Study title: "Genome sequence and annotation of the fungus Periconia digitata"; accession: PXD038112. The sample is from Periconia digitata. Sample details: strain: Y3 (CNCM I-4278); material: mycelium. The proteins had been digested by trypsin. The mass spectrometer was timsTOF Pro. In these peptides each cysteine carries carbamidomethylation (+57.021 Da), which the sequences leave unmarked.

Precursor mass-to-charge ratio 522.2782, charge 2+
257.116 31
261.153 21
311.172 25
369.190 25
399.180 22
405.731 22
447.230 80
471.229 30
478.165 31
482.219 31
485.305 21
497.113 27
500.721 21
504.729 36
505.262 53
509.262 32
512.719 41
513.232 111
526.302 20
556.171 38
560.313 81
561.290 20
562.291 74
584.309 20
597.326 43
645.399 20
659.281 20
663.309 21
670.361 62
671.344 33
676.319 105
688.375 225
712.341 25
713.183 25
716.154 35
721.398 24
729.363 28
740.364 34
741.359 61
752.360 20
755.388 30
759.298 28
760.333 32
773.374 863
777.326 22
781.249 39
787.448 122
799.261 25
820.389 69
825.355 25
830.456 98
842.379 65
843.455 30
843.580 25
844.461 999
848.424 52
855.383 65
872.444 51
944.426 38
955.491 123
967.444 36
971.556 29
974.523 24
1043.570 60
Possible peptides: {"AQGVQLWGGK": "high"}
PTMs: none | Monoisotopic mass: 1042.5560 Da | Precursor error: -13.5 ppm | Precursor neutral mass: 1042.542 Da | Order taken from the database: A1-Q2, G8-K10
Peak annotations: 844.461 = y(8)+, 688.375 = y(6)+, 955.491 = y(9)-NH3+, 787.448 = y(7)+, 560.313 = y(5)+, 447.230 = y(4)+, 597.326 = b(6)+, 671.344 = y(6)-NH3+, 261.153 = y(3)+